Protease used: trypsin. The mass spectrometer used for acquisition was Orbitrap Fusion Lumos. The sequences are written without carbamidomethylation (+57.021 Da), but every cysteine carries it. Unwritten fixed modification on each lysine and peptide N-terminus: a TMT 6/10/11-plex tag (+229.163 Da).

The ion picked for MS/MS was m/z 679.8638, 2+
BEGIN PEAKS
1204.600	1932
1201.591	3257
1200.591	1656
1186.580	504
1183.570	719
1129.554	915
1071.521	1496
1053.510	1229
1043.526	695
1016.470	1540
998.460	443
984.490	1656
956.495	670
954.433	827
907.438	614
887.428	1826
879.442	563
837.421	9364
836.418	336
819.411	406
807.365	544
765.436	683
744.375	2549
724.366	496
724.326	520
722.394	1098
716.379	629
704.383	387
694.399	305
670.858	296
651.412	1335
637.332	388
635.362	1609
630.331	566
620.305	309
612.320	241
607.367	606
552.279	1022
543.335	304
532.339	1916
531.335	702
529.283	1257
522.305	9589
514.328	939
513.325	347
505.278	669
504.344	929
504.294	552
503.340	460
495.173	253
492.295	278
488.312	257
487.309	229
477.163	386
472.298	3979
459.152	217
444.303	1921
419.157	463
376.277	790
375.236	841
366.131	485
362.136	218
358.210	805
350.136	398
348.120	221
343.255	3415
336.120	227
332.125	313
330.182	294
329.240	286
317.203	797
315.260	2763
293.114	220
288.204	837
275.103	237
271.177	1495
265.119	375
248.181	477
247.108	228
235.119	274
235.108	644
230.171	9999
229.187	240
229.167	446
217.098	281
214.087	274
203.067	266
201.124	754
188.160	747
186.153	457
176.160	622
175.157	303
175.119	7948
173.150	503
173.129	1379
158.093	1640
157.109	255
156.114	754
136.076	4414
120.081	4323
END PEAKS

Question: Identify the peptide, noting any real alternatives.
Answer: LEYSDFSIR
Assignment confidence: firm, 99%

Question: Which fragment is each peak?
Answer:
m/z 120.081: F immonium
m/z 136.076: Y immonium
m/z 157.109: y1-H2O
m/z 158.093: y1-NH3
m/z 173.129: int SI-CO
m/z 175.119: y1
m/z 201.124: int SI
m/z 203.067: int SD
m/z 217.098: int FS-H2O
m/z 230.171: tag ion
m/z 235.108: int FS
m/z 265.119: int EY-CO
m/z 271.177: y2-NH3
m/z 275.103: int EY-H2O
m/z 288.204: y2
m/z 293.114: int EY
m/z 315.260: a1
m/z 332.125: int SDF-H2O
m/z 343.255: b1
m/z 348.120: int YSD-H2O
m/z 350.136: int SDF
m/z 358.210: y3-NH3
m/z 366.131: int YSD
m/z 375.236: y3
m/z 444.303: a2
m/z 472.298: b2
m/z 495.173: int EYSD
m/z 504.294: y4-H2O
m/z 505.278: y4-NH3
m/z 522.305: y4
m/z 607.367: a3
m/z 620.305: y5-NH3
m/z 635.362: b3
m/z 637.332: y5
m/z 670.858: precursor-H2O++
m/z 694.399: a4
m/z 704.383: b4-H2O
m/z 722.394: b4
m/z 724.366: y6
m/z 819.411: b5-H2O
m/z 837.421: b5
m/z 887.428: y7
m/z 956.495: a6
m/z 984.490: b6
m/z 998.460: y8-H2O
m/z 1016.470: y8
m/z 1043.526: a7
m/z 1053.510: b7-H2O
m/z 1071.521: b7